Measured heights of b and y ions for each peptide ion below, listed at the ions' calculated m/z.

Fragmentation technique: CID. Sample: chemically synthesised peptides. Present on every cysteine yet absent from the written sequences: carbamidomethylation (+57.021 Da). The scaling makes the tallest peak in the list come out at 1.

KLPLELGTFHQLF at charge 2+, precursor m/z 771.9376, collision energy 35
mass 689.398, abundance 1.000, annotation b12^2; mass 632.856, abundance 0.458, annotation b11^2; mass 651.348, abundance 0.378, annotation y11^2
mass 1301.689, abundance 0.378, annotation y11; mass 1136.646, abundance 0.246, annotation b10; mass 849.425, abundance 0.167, annotation y7
mass 707.890, abundance 0.166, annotation y12^2; mass 568.827, abundance 0.147, annotation b10^2; mass 962.509, abundance 0.135, annotation y8
mass 1091.552, abundance 0.079, annotation y9; mass 999.587, abundance 0.078, annotation b9; mass 694.450, abundance 0.078, annotation b6
mass 544.288, abundance 0.068, annotation y4; mass 581.366, abundance 0.049, annotation b5; mass 691.356, abundance 0.048, annotation y5
mass 852.519, abundance 0.041, annotation b8; mass 242.186, abundance 0.033, annotation b2; mass 792.404, abundance 0.030, annotation y6
mass 751.471, abundance 0.027, annotation b7; mass 407.229, abundance 0.026, annotation y3; mass 1414.773, abundance 0.025, annotation y12
mass 1204.636, abundance 0.024, annotation y10; mass 1264.705, abundance 0.017, annotation b11; mass 452.323, abundance 0.016, annotation b4
mass 425.216, abundance 0.011, annotation y7^2; mass 546.280, abundance 0.010, annotation y9^2; mass 602.822, abundance 0.008, annotation y10^2
mass 279.170, abundance 0.008, annotation y2; mass 339.239, abundance 0.003, annotation b3; mass 1377.789, abundance 0.002, annotation b12
mass 481.758, abundance 0.001, annotation y8^2; mass 500.297, abundance 0.001, annotation b9^2; mass 376.239, abundance 0.001, annotation b7^2

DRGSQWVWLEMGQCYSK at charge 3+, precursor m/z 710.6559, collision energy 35
mass 694.824, abundance 1.000, annotation b11^2; mass 629.304, abundance 0.768, annotation b10^2; mass 742.319, abundance 0.691, annotation y6
mass 948.911, abundance 0.618, annotation b15^2; mass 992.427, abundance 0.525, annotation b16^2; mass 1002.402, abundance 0.390, annotation y8
mass 787.364, abundance 0.374, annotation b13^2; mass 685.297, abundance 0.363, annotation y5; mass 564.783, abundance 0.344, annotation b9^2
mass 829.395, abundance 0.340, annotation b7; mass 873.359, abundance 0.297, annotation y7; mass 557.239, abundance 0.284, annotation y4
mass 651.286, abundance 0.268, annotation y10^2; mass 867.380, abundance 0.242, annotation b14^2; mass 508.241, abundance 0.236, annotation b8^2
mass 723.335, abundance 0.207, annotation b12^2; mass 415.201, abundance 0.121, annotation b7^2; mass 558.247, abundance 0.120, annotation y9^2
mass 1015.474, abundance 0.108, annotation b8; mass 397.208, abundance 0.102, annotation y3; mass 272.135, abundance 0.100, annotation b2
mass 544.247, abundance 0.093, annotation b5; mass 437.183, abundance 0.093, annotation y7^2; mass 730.327, abundance 0.090, annotation b6
mass 1115.486, abundance 0.085, annotation y9; mass 1301.565, abundance 0.080, annotation y10; mass 901.405, abundance 0.061, annotation y14^2
mass 1007.967, abundance 0.048, annotation y16^2; mass 1257.601, abundance 0.047, annotation b10; mass 929.916, abundance 0.047, annotation y15^2
mass 501.705, abundance 0.046, annotation y8^2; mass 234.145, abundance 0.042, annotation y2; mass 1128.558, abundance 0.038, annotation b9
mass 857.889, abundance 0.038, annotation y13^2; mass 343.152, abundance 0.033, annotation y5^2; mass 365.667, abundance 0.025, annotation b6^2
mass 329.157, abundance 0.024, annotation b3; mass 416.189, abundance 0.021, annotation b4; mass 279.123, abundance 0.006, annotation y4^2
mass 1388.642, abundance 0.005, annotation b11; mass 208.598, abundance 0.003, annotation b4^2; mass 199.108, abundance 0.003, annotation y3^2
mass 1400.634, abundance 0.002, annotation y11

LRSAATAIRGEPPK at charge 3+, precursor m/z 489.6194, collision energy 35
mass 563.820, abundance 1.000, annotation b11^2; mass 341.218, abundance 0.325, annotation y3; mass 612.346, abundance 0.267, annotation b12^2
mass 671.383, abundance 0.058, annotation b7; mass 342.195, abundance 0.058, annotation y6^2; mass 244.166, abundance 0.053, annotation y2
mass 660.873, abundance 0.050, annotation b13^2; mass 470.788, abundance 0.046, annotation b9^2; mass 599.333, abundance 0.038, annotation y12^2
mass 499.299, abundance 0.034, annotation b5; mass 555.817, abundance 0.033, annotation y11^2; mass 527.282, abundance 0.017, annotation y5
mass 600.346, abundance 0.012, annotation b6; mass 428.262, abundance 0.010, annotation b4; mass 147.113, abundance 0.009, annotation y1
mass 270.192, abundance 0.008, annotation b2; mass 784.468, abundance 0.006, annotation b8; mass 336.195, abundance 0.005, annotation b7^2
mass 683.383, abundance 0.005, annotation y6; mass 470.261, abundance 0.004, annotation y4; mass 357.224, abundance 0.004, annotation b3
mass 434.256, abundance 0.003, annotation y8^2; mass 520.298, abundance 0.003, annotation y10^2; mass 677.383, abundance 0.003, annotation y13^2
mass 398.737, abundance 0.003, annotation y7^2; mass 796.468, abundance 0.003, annotation y7; mass 300.677, abundance 0.002, annotation b6^2
mass 171.113, abundance 0.002, annotation y3^2; mass 867.505, abundance 0.002, annotation y8; mass 264.145, abundance 0.002, annotation y5^2
mass 1110.627, abundance 0.001, annotation y11; mass 250.153, abundance 0.001, annotation b5^2; mass 484.780, abundance 0.001, annotation y9^2
mass 997.590, abundance 0.001, annotation b10; mass 968.552, abundance 0.001, annotation y9; mass 179.116, abundance 0.001, annotation b3^2
mass 1039.589, abundance 0.001, annotation y10; mass 1126.633, abundance 0.001, annotation b11; mass 940.569, abundance 0.001, annotation b9

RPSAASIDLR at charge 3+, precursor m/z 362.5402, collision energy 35
mass 403.230, abundance 1.000, annotation y3; mass 465.256, abundance 0.365, annotation y9^2; mass 302.177, abundance 0.305, annotation y5^2
mass 288.203, abundance 0.304, annotation y2; mass 342.195, abundance 0.301, annotation b7^2; mass 483.267, abundance 0.274, annotation b5
mass 285.653, abundance 0.203, annotation b6^2; mass 258.661, abundance 0.197, annotation y4^2; mass 516.314, abundance 0.187, annotation y4
mass 242.137, abundance 0.182, annotation b5^2; mass 412.230, abundance 0.169, annotation b4; mass 570.299, abundance 0.163, annotation b6
mass 341.193, abundance 0.161, annotation b3; mass 603.346, abundance 0.148, annotation y5; mass 399.709, abundance 0.136, annotation b8^2
mass 337.695, abundance 0.123, annotation y6^2; mass 416.730, abundance 0.103, annotation y8^2; mass 254.161, abundance 0.100, annotation b2
mass 175.119, abundance 0.059, annotation y1; mass 456.251, abundance 0.047, annotation b9^2; mass 674.383, abundance 0.016, annotation y6
mass 202.119, abundance 0.014, annotation y3^2; mass 373.214, abundance 0.009, annotation y7^2; mass 683.383, abundance 0.007, annotation b7
mass 171.100, abundance 0.006, annotation b3^2; mass 127.584, abundance 0.003, annotation b2^2; mass 144.605, abundance 0.003, annotation y2^2
mass 798.410, abundance 0.002, annotation b8

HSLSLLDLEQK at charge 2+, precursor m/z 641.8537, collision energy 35
mass 1058.609, abundance 1.000, annotation y9; mass 517.298, abundance 0.825, annotation y4; mass 766.409, abundance 0.728, annotation b7
mass 1145.641, abundance 0.644, annotation y10; mass 945.525, abundance 0.639, annotation y8; mass 1008.536, abundance 0.446, annotation b9
mass 745.409, abundance 0.322, annotation y6; mass 225.098, abundance 0.312, annotation b2; mass 1136.595, abundance 0.204, annotation b10
mass 858.493, abundance 0.196, annotation y7; mass 275.171, abundance 0.196, annotation y2; mass 879.493, abundance 0.177, annotation b8
mass 538.298, abundance 0.149, annotation b5; mass 651.382, abundance 0.124, annotation b6; mass 338.182, abundance 0.104, annotation b3
mass 425.214, abundance 0.076, annotation b4; mass 404.214, abundance 0.051, annotation y3; mass 440.250, abundance 0.033, annotation b8^2
mass 504.772, abundance 0.027, annotation b9^2; mass 383.708, abundance 0.022, annotation b7^2; mass 373.208, abundance 0.021, annotation y6^2
mass 573.324, abundance 0.011, annotation y10^2; mass 326.195, abundance 0.008, annotation b6^2; mass 473.266, abundance 0.005, annotation y8^2

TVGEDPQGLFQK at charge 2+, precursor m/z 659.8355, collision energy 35
mass 1118.548, abundance 1.000, annotation y10; mass 817.457, abundance 0.850, annotation y7; mass 559.777, abundance 0.636, annotation y10^2
mass 932.484, abundance 0.418, annotation y8; mass 422.240, abundance 0.327, annotation y3; mass 502.214, abundance 0.284, annotation b5
mass 897.431, abundance 0.249, annotation b9; mass 592.345, abundance 0.170, annotation y5; mass 409.232, abundance 0.099, annotation y7^2
mass 201.123, abundance 0.091, annotation b2; mass 466.745, abundance 0.089, annotation y8^2; mass 1172.558, abundance 0.084, annotation b11
mass 387.187, abundance 0.084, annotation b4; mass 727.326, abundance 0.078, annotation b7; mass 1044.500, abundance 0.078, annotation b10
mass 609.312, abundance 0.076, annotation y11^2; mass 1061.526, abundance 0.057, annotation y9; mass 258.145, abundance 0.056, annotation b3
mass 535.324, abundance 0.041, annotation y4; mass 275.171, abundance 0.036, annotation y2; mass 720.404, abundance 0.021, annotation y6
mass 784.347, abundance 0.021, annotation b8; mass 599.267, abundance 0.007, annotation b6; mass 531.267, abundance 0.006, annotation y9^2
mass 1217.616, abundance 0.001, annotation y11

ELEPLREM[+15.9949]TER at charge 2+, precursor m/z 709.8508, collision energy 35
mass 524.266, abundance 1.000, annotation y8^2; mass 645.330, abundance 0.626, annotation y10^2; mass 867.457, abundance 0.216, annotation b7
mass 1244.583, abundance 0.212, annotation b10; mass 552.245, abundance 0.135, annotation y4; mass 681.287, abundance 0.084, annotation y5
mass 738.414, abundance 0.055, annotation b6; mass 588.788, abundance 0.048, annotation y9^2; mass 582.313, abundance 0.046, annotation b5
mass 304.162, abundance 0.040, annotation y2; mass 1014.492, abundance 0.037, annotation b8; mass 405.209, abundance 0.036, annotation y3
mass 1115.540, abundance 0.034, annotation b9; mass 434.232, abundance 0.030, annotation b7^2; mass 243.134, abundance 0.028, annotation b2
mass 469.229, abundance 0.023, annotation b4; mass 419.198, abundance 0.020, annotation y6^2; mass 341.147, abundance 0.019, annotation y5^2
mass 372.177, abundance 0.019, annotation b3; mass 622.795, abundance 0.009, annotation b10^2; mass 1176.568, abundance 0.008, annotation y9
mass 837.388, abundance 0.007, annotation y6; mass 1047.525, abundance 0.007, annotation y8; mass 950.472, abundance 0.006, annotation y7

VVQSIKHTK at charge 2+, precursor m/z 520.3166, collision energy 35
mass 792.473, abundance 1.000, annotation b7; mass 248.160, abundance 0.617, annotation y2; mass 414.235, abundance 0.358, annotation b4
mass 893.520, abundance 0.246, annotation b8; mass 447.264, abundance 0.101, annotation b8^2; mass 421.248, abundance 0.073, annotation y7^2
mass 470.782, abundance 0.073, annotation y8^2; mass 713.430, abundance 0.065, annotation y6; mass 841.489, abundance 0.057, annotation y7
mass 385.219, abundance 0.052, annotation y3; mass 396.740, abundance 0.028, annotation b7^2; mass 147.113, abundance 0.028, annotation y1
mass 199.144, abundance 0.023, annotation b2; mass 513.314, abundance 0.022, annotation y4; mass 626.398, abundance 0.021, annotation y5
mass 527.319, abundance 0.018, annotation b5; mass 327.203, abundance 0.016, annotation b3; mass 357.219, abundance 0.009, annotation y6^2
mass 328.211, abundance 0.008, annotation b6^2; mass 655.414, abundance 0.007, annotation b6; mass 257.161, abundance 0.006, annotation y4^2
mass 940.557, abundance 0.002, annotation y8

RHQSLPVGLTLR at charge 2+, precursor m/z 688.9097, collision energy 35
mass 1220.711, abundance 1.000, annotation y11; mass 622.342, abundance 0.641, annotation b5; mass 755.477, abundance 0.614, annotation y7
mass 1083.652, abundance 0.519, annotation y10; mass 955.594, abundance 0.517, annotation y9; mass 1202.700, abundance 0.439, annotation b11
mass 988.569, abundance 0.339, annotation b9; mass 658.425, abundance 0.312, annotation y6; mass 610.859, abundance 0.282, annotation y11^2
mass 818.463, abundance 0.271, annotation b7; mass 875.485, abundance 0.220, annotation b8; mass 438.246, abundance 0.214, annotation b8^2
mass 545.312, abundance 0.184, annotation b10^2; mass 868.561, abundance 0.182, annotation y8; mass 542.330, abundance 0.163, annotation y10^2
mass 1089.616, abundance 0.132, annotation b10; mass 559.356, abundance 0.123, annotation y5; mass 509.258, abundance 0.111, annotation b4
mass 601.854, abundance 0.108, annotation b11^2; mass 494.788, abundance 0.106, annotation b9^2; mass 294.167, abundance 0.072, annotation b2
mass 422.226, abundance 0.071, annotation b3; mass 409.735, abundance 0.070, annotation b7^2; mass 389.251, abundance 0.068, annotation y3
mass 502.335, abundance 0.066, annotation y4; mass 288.203, abundance 0.064, annotation y2; mass 360.201, abundance 0.059, annotation b6^2
mass 719.395, abundance 0.041, annotation b6; mass 478.300, abundance 0.027, annotation y9^2; mass 378.242, abundance 0.027, annotation y7^2
mass 329.716, abundance 0.019, annotation y6^2